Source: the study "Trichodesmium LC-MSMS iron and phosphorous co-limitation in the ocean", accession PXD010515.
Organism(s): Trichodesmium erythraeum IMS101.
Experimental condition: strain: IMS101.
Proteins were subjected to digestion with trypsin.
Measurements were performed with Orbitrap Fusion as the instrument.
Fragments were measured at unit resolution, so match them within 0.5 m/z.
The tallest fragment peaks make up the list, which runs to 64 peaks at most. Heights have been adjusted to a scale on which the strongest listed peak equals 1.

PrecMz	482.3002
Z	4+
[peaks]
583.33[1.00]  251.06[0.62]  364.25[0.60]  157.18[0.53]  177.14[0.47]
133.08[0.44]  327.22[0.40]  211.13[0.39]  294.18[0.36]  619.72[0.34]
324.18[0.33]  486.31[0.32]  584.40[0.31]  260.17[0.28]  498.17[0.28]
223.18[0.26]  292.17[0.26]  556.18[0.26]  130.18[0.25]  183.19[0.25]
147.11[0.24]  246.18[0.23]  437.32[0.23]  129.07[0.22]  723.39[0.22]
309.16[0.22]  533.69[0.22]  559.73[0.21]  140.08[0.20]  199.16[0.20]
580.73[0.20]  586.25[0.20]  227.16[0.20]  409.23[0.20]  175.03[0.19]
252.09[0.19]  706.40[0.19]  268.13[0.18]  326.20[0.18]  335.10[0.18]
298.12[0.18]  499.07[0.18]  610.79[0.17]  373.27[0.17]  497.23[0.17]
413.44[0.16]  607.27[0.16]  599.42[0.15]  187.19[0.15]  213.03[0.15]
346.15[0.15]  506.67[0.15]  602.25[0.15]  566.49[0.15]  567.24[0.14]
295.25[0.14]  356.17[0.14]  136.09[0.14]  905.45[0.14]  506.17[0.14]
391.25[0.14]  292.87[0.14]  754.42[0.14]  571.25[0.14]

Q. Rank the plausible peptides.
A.
1. LHIIDNKPDLAIPLLLK, probability 99%

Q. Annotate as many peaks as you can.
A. 147.11 -> y_1; 260.17 -> y_2; 373.27 -> y_3; 187.19 -> y_3(2+); 486.31 -> y_4; 583.33 -> y_5; 292.17 -> y_5(2+); 610.79 -> y_11(2+); 251.06 -> b_2; 364.25 -> b_3; 706.40 -> b_6; 129.07 -> y_1-H2O; 356.17 -> y_3-NH3; 346.15 -> b_3-H2O; 223.18 -> a_2; 584.40 -> y_5 iso1